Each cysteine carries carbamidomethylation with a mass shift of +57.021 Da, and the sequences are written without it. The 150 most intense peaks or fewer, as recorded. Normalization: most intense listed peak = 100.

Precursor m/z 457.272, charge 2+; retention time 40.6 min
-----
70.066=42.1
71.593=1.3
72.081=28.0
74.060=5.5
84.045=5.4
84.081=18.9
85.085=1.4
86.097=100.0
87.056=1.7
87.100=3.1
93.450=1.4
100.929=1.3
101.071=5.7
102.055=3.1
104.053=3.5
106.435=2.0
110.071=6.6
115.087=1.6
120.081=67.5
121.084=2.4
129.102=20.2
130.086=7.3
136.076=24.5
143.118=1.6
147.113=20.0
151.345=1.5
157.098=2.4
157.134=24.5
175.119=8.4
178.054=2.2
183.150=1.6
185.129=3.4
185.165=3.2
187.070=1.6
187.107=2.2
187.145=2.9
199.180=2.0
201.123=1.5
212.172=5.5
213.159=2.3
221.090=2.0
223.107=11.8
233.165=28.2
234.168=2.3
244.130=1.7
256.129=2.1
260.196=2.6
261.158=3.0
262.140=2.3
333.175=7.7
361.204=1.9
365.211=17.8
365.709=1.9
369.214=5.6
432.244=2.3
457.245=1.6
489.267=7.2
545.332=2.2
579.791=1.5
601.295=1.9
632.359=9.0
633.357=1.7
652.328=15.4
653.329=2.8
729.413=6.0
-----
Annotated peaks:
70.066 Imm-P
72.081 Imm-V
84.081 Imm-K-NH3
85.085 Imm-K-NH3 M+1
86.097 Imm-L/I
87.100 Imm-L/I M+1
129.102 y1-H2O
130.086 y1-NH3
147.113 y1
157.134 a2
185.129 b2
185.165 int. LV-CO
213.159 int. LV
244.130 y2-H2O
256.129 int. PSA
262.140 y2
361.204 y3
365.211 y7(2+)
365.709 y7(2+) M+1
369.214 b4
545.332 y5
632.359 y6
633.357 y6 M+1
729.413 y7
Interpretation: ALPSALVDK
Confidence: very high, 99%
Modified residues: none; Formula: C41H72N10O13; Theoretical neutral mass: 912.5280 Da; Share of listed intensity explained: 56%; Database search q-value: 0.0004; Stretches of unproven order: A1-L2, A5-L6

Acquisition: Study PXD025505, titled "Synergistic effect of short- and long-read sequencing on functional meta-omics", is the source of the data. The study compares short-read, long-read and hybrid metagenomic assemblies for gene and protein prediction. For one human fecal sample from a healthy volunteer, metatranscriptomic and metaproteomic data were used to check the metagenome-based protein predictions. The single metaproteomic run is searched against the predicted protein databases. Recorded for this sample: organism: human gut metagenome; material: feces; clinical group: healthy; extract: protein fraction from sequential DNA/RNA/protein extraction, in-gel tryptic digest. Proteins were digested with trypsin. The instrument in this experiment was Q Exactive HF.